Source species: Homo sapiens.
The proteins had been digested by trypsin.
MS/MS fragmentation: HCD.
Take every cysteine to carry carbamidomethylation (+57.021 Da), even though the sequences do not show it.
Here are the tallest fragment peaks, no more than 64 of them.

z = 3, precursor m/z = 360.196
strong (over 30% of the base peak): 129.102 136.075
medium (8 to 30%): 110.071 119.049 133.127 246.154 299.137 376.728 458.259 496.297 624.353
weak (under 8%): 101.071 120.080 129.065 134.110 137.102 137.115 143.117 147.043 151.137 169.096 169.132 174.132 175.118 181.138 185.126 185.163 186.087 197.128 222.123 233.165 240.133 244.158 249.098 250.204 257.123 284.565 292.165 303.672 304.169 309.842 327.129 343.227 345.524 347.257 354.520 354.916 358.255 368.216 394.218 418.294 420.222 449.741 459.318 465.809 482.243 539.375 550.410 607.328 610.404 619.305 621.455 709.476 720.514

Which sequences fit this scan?
  YYKQHLAR | 99%

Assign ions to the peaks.
101.071 → imm Q
110.071 → imm H
136.075 → imm Y
175.118 → y1+
185.126 → int(LA)
246.154 → y2+
292.165 → int(YK)
299.137 → a2+
304.169 → y5-NH3++
327.129 → b2+
354.520 → precursor-NH3+++
368.216 → y6-NH3++
376.728 → y6++
394.218 → int(KQH)
420.222 → int(YKQ)
449.741 → y7-NH3++
458.259 → y7++
496.297 → y4+
607.328 → y5-NH3+
624.353 → y5+

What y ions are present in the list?
y1, y2, y4, y5, y6 and y7.